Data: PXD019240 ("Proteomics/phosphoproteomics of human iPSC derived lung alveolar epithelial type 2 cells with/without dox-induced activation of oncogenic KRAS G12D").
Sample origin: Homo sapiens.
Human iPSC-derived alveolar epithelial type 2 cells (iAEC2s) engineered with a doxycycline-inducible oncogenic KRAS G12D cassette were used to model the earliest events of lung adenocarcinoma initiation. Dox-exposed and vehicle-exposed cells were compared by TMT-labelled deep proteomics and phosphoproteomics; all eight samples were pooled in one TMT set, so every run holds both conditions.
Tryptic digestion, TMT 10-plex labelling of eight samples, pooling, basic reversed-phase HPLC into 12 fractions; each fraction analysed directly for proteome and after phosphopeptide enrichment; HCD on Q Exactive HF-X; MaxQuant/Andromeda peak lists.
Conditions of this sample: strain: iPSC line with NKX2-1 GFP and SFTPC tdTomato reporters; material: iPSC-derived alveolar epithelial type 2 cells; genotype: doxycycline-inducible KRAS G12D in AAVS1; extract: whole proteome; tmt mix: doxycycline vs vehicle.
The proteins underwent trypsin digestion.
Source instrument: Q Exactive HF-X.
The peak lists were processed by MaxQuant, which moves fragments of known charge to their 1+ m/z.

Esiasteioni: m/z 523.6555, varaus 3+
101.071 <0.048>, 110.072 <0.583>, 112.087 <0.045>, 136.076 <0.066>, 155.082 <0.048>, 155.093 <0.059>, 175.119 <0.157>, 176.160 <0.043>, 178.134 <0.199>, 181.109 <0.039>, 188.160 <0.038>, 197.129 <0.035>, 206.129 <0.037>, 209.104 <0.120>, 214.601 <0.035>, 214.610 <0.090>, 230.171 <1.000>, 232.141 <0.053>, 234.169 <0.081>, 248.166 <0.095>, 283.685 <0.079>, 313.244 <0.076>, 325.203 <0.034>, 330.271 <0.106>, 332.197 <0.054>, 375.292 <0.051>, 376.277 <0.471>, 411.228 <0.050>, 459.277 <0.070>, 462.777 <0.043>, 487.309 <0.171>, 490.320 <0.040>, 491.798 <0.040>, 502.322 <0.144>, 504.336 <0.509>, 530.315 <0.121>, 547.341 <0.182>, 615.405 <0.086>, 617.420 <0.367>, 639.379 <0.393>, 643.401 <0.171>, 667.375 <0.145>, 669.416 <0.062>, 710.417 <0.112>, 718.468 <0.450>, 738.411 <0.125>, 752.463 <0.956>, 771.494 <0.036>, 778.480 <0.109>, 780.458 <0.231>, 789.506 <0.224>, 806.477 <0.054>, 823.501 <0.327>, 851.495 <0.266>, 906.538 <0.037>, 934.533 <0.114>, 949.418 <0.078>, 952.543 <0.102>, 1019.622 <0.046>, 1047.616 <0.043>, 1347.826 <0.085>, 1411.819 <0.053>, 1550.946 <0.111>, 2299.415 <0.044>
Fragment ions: {"y1 +K[TMT6plex]": 376.277, "y2 +Q": 504.336, "y3 +L": 617.420, "y4 +T": 718.468, "y5 +A": 789.506, "b4": 643.401, "b5 +H": 780.458, "b6 +A": 851.495, "b7 +T": 952.543, "y2-NH3": 487.309, "y5-H2O": 771.494, "b7-H2O": 934.533, "b8-H2O": 1047.616, "a4": 615.405, "a5": 752.463, "a6": 823.501, "int. GDK[TMT6plex]": 530.315, "int. GDK[TMT6plex]H": 667.375, "imm Q": 101.071, "imm H": 110.072, "intact tag": 230.171}
Interpretation: LGDK[TMT6plex]HATLQK[TMT6plex] [0.99]
Modifications: a TMT 6/10/11-plex tag on K4 and a TMT 6/10/11-plex tag on K10
Explained intensity: 65%
Bonds covered: 6 of 9
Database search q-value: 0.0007
Stretches of unproven order: L1-K4